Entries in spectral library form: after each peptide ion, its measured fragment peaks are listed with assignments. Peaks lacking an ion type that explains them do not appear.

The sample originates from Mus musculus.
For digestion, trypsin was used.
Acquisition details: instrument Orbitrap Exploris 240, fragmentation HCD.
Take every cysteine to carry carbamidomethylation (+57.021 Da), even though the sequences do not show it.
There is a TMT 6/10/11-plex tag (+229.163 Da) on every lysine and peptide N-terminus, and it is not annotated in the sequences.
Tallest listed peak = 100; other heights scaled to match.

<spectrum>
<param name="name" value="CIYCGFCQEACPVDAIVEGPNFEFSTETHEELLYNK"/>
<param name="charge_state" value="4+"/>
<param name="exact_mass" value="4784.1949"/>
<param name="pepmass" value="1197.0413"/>
<mz>120.079 133.041 169.131 197.125 212.099 230.167 258.104 286.135 289.092 300.150 312.150 357.154 365.120 376.269 383.187 390.194 418.133 472.180 488.207 490.310 496.268 503.278 638.343 653.370 666.336 766.454 798.373 826.364 879.535 883.386 1002.453 1008.576 1030.450 1137.616 1162.483 1164.056 1190.479 1191.475 1274.673 1306.615 1318.540 1375.717 1447.579 1504.762 1518.614 1519.621 1605.805 1678.650 1692.850 1839.910</mz>
<intensity>27 33 27 19 10 23 19 12 30 13 73 16 11 16 68 19 15 21 14 37 33 33 10 42 44 45 9 45 37 67 39 24 100 53 18 13 34 36 23 19 20 21 32 13 21 25 16 22 10 10</intensity>
<annotation>"imm. F" "imm. C(cam)" "internal PV-CO" "internal PV" "internal PN" "intact tag" "internal QE" "internal VDA" "internal CQ" "internal DAI" "internal PVD" "internal CPV" "internal CGF" "y1" "internal PVDA" "b1" "internal CQE" "internal CPVD" "internal PNFE" "y2" "internal PVDAI" "b2" "a3" "y3" "b3" "y4" "a4" "b4" "y5" "b5" "a6" "y6" "b6" "y7" "a7" "y17(2+)" "b7" "b7 iso1" "y8" "y20(2+)" "b8" "y9" "b9" "y10" "b10" "b10 iso1" "y11" "b11" "y12" "y13"</annotation>
</spectrum>
Assignment confidence: 0.99

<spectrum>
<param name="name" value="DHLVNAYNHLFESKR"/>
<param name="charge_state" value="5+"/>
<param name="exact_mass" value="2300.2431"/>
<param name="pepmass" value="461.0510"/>
<mz>110.070 120.079 136.074 175.116 230.166 345.193 382.554 404.723 440.242 448.257 454.252 482.248 504.798 595.332 747.398 895.505</mz>
<intensity>85 23 42 20 38 30 12 31 23 33 27 100 41 27 11 13</intensity>
<annotation>"imm. H" "imm. F" "imm. Y" "y1" "intact tag" "b1" "y7(3+)" "b5(2+)" "b6(2+)" "y5(2+)" "a2" "b2" "y6(2+)" "b3" "y10(2+)" "y5"</annotation>
</spectrum>
Assignment confidence: 0.99

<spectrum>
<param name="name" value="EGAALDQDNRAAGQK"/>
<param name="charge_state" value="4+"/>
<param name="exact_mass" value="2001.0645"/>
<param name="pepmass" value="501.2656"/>
<mz>229.115 230.166 244.089 244.153 331.212 359.207 376.270 416.228 430.261 459.269 478.770 487.263 487.285 504.326 530.305 536.283 544.322 544.796 558.299 561.347 599.818 600.311 608.824 615.357 632.383 643.388 650.318 657.331 657.824 666.336 671.381 703.418 722.876 786.406</mz>
<intensity>4 13 3 2 2 6 18 15 2 20 4 58 16 5 20 2 3 23 100 17 3 21 28 1 10 4 3 4 7 35 10 10 3 8</intensity>
<annotation>"internal LD" "intact tag" "internal DQ" "y2-NH3(2+)" "a1" "b1" "y1" "b2" "y6(2+)" "a3" "y7-NH3(2+)" "b3" "y7(2+)" "y2" "a4" "y8-NH3(2+)" "y3-NH3" "y8(2+)" "b4" "y3" "y9-H2O(2+)" "y9-NH3(2+)" "y9(2+)" "y4-NH3" "y4" "a5" "b10(2+)" "y10-H2O(2+)" "y10-NH3(2+)" "y10(2+)" "b5" "y5" "y11(2+)" "b6"</annotation>
</spectrum>
Assignment confidence: 0.99